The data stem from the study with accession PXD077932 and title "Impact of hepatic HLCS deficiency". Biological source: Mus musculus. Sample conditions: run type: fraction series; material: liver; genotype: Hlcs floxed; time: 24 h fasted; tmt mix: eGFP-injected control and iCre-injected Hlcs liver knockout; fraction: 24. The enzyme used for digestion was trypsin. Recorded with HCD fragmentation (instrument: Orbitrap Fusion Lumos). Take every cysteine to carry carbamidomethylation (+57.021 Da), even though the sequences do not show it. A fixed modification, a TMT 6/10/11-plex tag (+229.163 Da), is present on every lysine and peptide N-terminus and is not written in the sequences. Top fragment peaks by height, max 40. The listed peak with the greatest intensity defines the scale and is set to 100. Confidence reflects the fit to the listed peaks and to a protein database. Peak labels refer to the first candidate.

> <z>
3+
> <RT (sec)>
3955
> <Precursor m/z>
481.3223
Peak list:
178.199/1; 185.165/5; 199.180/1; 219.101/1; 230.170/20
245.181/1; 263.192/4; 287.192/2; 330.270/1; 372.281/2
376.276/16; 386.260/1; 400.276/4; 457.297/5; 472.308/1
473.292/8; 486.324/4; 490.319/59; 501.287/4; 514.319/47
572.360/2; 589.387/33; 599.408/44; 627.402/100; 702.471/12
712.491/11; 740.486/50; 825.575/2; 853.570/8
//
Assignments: 230.170 (intact tag); 287.192 (b1); 372.281 (a2); 376.276 (y1); 400.276 (b2); 457.297 (b3); 472.308 (y2-H2O); 473.292 (y2-NH3); 486.324 (a4); 490.319 (y2); 514.319 (b4); 572.360 (y3-NH3); 589.387 (y3); 599.408 (a5); 627.402 (b5); 702.471 (y4); 712.491 (a6); 740.486 (b6); 825.575 (a7); 853.570 (b7)
Proposed sequence: GLGGLILVNK
Assignment confidence: near certain, 99%
PTMs: only the fixed ones | Formula: C61[13C]8H122N14[15N]2O16 | Explained intensity: 95% | Bonds covered: 9 of 9 | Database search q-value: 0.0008 | Order not shown by the fragments: none